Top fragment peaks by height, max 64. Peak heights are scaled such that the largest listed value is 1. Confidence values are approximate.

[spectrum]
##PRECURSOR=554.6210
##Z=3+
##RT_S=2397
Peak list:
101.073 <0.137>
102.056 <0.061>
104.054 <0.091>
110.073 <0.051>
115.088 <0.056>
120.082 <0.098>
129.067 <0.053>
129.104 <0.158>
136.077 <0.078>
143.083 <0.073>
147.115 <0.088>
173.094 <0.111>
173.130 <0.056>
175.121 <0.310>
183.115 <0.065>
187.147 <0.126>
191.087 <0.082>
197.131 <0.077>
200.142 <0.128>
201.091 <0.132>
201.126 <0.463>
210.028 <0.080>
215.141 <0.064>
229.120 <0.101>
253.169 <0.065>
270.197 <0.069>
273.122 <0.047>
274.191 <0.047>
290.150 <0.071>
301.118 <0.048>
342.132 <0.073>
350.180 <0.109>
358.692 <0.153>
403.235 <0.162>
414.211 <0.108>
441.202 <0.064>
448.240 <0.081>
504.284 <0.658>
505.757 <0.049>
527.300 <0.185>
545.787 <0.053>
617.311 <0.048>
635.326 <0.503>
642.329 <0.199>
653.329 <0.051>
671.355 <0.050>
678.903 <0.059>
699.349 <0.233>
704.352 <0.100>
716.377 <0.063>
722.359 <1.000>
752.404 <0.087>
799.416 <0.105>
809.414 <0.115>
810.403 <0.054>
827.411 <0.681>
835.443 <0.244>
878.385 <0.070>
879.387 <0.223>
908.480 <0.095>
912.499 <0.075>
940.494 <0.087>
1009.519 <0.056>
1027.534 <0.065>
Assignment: LREQN[Deamidated]GQLSMTLDR
Estimated confidence: very strong
Formula: C67H116N22O25S
Theoretical neutral mass: 1660.8203 Da
Precursor mass error: +12.6 ppm
Intensity explained: 73%
Cleavages seen: 11 of 13
Species: Leuconostoc gelidum
Observed mass: 1660.841 Da
Peak identities: y1 at 175.121, y2 at 290.150, y3 at 403.235, y4 at 504.284, y5 at 635.326, y6 at 722.359, y7 at 835.443, b2 at 270.197, b4 at 527.300, b5 at 642.329, b6 at 699.349, b6^2 at 350.180, b7 at 827.411, b7^2 at 414.211, b8 at 940.494, b9 at 1027.534, y2-NH3 at 273.122, y5-H2O at 617.311, y6-H2O at 704.352, b2-NH3 at 253.169, b9-H2O at 1009.519, b9-NH3^2 at 505.757, a6 at 671.355, a7 at 799.416, a8 at 912.499, internal LS-CO at 173.130, internal LS-H2O at 183.115, internal TL-CO at 187.147, internal TL-H2O at 197.131, internal LS at 201.126, internal TL at 215.141, internal LD at 229.120, internal QN[Deamidated]G at 301.118, imm(Q) at 101.073, imm(E) at 102.056, imm(M) at 104.054

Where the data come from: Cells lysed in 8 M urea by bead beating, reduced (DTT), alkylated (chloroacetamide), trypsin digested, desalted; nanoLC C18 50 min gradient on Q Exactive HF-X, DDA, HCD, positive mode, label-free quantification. Sample details: material: bacterial cells; medium: meat simulation medium; time: exponential growth phase. Cleaved with trypsin. The instrument was Q Exactive HF-X, and the fragmentation method was HCD.